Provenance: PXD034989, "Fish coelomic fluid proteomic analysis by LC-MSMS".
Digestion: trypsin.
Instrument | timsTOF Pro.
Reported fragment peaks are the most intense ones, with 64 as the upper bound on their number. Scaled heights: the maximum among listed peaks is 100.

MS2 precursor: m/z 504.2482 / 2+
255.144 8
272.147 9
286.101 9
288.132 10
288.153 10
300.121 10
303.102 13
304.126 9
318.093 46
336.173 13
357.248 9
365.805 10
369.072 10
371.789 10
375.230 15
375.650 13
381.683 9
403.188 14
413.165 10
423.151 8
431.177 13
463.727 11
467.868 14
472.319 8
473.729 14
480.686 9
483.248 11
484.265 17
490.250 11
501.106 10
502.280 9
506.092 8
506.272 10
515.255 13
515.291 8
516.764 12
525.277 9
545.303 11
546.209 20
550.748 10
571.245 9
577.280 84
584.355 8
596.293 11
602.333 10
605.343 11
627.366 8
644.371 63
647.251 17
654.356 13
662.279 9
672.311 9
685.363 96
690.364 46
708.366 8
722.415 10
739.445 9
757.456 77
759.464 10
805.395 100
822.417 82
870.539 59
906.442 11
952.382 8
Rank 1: TTDISDDLK
Probability: 99%
Neutral mass: 1006.482 Da
Residues the ladder does not order: D7-K9
Labelled peaks:
255.144 8 ?
272.147 9 ?
286.101 9 ?
288.132 10 ?
288.153 10 ?
300.121 10 b3-H2O
303.102 13 ?
304.126 9 ?
318.093 46 int. SDD
336.173 13 ?
357.248 9 ?
365.805 10 ?
369.072 10 ?
371.789 10 ?
375.230 15 y3
375.650 13 ?
381.683 9 ?
403.188 14 ?
413.165 10 ?
423.151 8 ?
431.177 13 int. DISD
463.727 11 ?
467.868 14 ?
472.319 8 ?
473.729 14 ?
480.686 9 ?
483.248 11 ?
484.265 17 ?
490.250 11 y4
501.106 10 ?
502.280 9 ?
506.092 8 ?
506.272 10 ?
515.255 13 ?
515.291 8 ?
516.764 12 ?
525.277 9 ?
545.303 11 ?
546.209 20 ?
550.748 10 ?
571.245 9 ?
577.280 84 y5
584.355 8 ?
596.293 11 ?
602.333 10 ?
605.343 11 ?
627.366 8 ?
644.371 63 ?
647.251 17 ?
654.356 13 ?
662.279 9 ?
672.311 9 ?
685.363 96 ?
690.364 46 y6
708.366 8 ?
722.415 10 ?
739.445 9 ?
757.456 77 ?
759.464 10 ?
805.395 100 y7
822.417 82 ?
870.539 59 ?
906.442 11 y8
952.382 8 ?
Likely also present: HIIVLAEGR, 2+, precursor 504.30. Ions: y5 545.303, y6 644.371, y7 757.456, y8 870.539